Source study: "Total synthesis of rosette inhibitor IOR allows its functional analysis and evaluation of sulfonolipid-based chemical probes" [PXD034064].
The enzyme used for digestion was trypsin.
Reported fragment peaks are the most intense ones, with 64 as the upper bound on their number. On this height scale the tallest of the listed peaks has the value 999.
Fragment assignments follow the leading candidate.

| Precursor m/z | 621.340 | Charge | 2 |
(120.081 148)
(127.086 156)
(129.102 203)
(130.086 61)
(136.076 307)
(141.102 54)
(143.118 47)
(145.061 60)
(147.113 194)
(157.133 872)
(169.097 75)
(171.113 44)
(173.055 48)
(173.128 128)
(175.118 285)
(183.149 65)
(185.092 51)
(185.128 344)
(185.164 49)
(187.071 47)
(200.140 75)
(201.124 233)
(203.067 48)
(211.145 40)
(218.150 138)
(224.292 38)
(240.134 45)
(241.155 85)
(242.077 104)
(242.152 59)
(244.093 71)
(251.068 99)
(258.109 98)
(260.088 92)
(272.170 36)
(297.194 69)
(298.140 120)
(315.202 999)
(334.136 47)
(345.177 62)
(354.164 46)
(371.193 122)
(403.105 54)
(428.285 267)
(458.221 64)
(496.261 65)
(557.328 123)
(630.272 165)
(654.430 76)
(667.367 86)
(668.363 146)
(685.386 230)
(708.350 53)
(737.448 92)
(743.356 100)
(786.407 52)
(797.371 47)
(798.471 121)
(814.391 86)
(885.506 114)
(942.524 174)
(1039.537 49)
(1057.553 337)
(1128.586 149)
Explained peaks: [(147.113, "y1"), (218.150, "y2"), (315.202, "y3"), (428.285, "y4"), (557.328, "y5"), (685.386, "y6"), (798.471, "y7"), (885.506, "y8"), (942.524, "y9"), (1057.553, "y10"), (1128.586, "y11"), (185.128, "b2"), (814.391, "b8"), (129.102, "y1-H2O"), (130.086, "y1-NH3"), (200.140, "y2-H2O"), (201.124, "y2-NH3"), (297.194, "y3-H2O"), (668.363, "y6-NH3"), (1039.537, "y10-H2O"), (797.371, "b8-NH3"), (157.133, "a2"), (141.102, "int PA-CO"), (145.061, "int GS"), (169.097, "int PA"), (173.055, "int N[Deamidated]G"), (183.149, "int LP-CO"), (187.071, "int AN[Deamidated]"), (211.145, "int LP"), (242.077, "int N[Deamidated]GS-H2O"), (242.152, "int LQ"), (244.093, "int AN[Deamidated]G"), (258.109, "int QE"), (260.088, "int N[Deamidated]GS"), (371.193, "int LQE"), (458.221, "int SLQE")]
First choice: LAN[Deamidated]GSLQELPAK (confident)
Modified residues: deamidation on N3
Elemental formula: C54H92N14O19
Calculated mass: 1240.6663 Da
Explained intensity: 70%
Bond coverage: 11 of 11
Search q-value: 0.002
Species: Echinicola pacifica